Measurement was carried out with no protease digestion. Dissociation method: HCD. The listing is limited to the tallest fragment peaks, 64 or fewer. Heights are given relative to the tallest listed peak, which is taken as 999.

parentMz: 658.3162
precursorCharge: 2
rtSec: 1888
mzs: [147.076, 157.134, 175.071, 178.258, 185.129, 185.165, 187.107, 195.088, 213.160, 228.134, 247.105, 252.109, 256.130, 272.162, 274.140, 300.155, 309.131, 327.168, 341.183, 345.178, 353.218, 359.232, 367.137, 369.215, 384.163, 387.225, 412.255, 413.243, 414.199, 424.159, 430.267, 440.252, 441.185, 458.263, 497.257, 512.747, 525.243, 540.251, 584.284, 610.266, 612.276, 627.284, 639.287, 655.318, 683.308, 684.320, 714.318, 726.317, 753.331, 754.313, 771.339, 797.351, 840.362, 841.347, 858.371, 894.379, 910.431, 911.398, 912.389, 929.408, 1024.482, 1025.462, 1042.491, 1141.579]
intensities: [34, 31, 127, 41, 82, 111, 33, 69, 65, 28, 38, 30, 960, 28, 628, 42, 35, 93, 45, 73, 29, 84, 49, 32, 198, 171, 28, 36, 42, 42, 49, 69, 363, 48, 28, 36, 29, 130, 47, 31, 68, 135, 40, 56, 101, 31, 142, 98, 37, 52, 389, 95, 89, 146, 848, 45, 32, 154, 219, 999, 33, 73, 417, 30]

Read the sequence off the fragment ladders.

The 2+ precursor at m/z 658.3162 corresponds to a neutral mass of 1314.618 Da.

With water plus a proton (19.018) as the starting point, the y ladder from the C-terminus reads:
y2 247.105: +228.087 = a gap that fits M + P, or N + N (order open)
y3 384.163: +137.058 = H
y4 441.185: +57.022 = G
y5 540.251: +99.066 = V
y6 627.284: +87.033 = S
y7 714.318: +87.034 = S
y8 771.339: +57.021 = G
y9 858.371: +87.032 = S
y10 929.408: +71.037 = A
y11 1042.491: +113.083 = L/I
What remains between the final y ion and the whole peptide (MH+)? 273.13 = an open gap

For the b series, read from the N-terminus and start from a proton (1.007):
b2 175.071: +174.064 = a gap that fits A + C, or S + S (order open)
b3 274.140: +99.069 = V
b4 387.225: +113.085 = L/I
b5 458.263: +71.038 = A

Result: [174.064]VLASGSSVGH[228.087], incomplete where a mass is shown. Read L as L or I.

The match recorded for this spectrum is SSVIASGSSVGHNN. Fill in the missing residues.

174.064: SS, 174.064 by calculation
228.087: NN, 228.086 by calculation
Calculated mass 1314.616 Da; observed 1314.618 Da.

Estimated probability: 99%
Labelled peaks: 147.076 is a2; 157.134 is int IA-CO; 175.071 is b2; 185.129 is int IA; 185.165 is int VI-CO; 187.107 is int SV; 195.088 is int GH; 213.160 is int VI; 247.105 is y2; 252.109 is int HN; 256.130 is b3-H2O; 272.162 is int IAS; 274.140 is b3; 309.131 is int GHN; 359.232 is a4; 367.137 is y3-NH3; 369.215 is b4-H2O; 384.163 is y3; 387.225 is b4; 424.159 is y4-NH3; 430.267 is a5; 440.252 is b5-H2O; 441.185 is y4; 458.263 is b5; 512.747 is y11-H2O 2+; 540.251 is y5; 627.284 is y6; 714.318 is y7; 753.331 is y8-H2O; 754.313 is y8-NH3; 771.339 is y8; 840.362 is y9-H2O; 841.347 is y9-NH3; 858.371 is y9; 911.398 is y10-H2O; 912.389 is y10-NH3; 929.408 is y10; 1024.482 is y11-H2O; 1025.462 is y11-NH3; 1042.491 is y11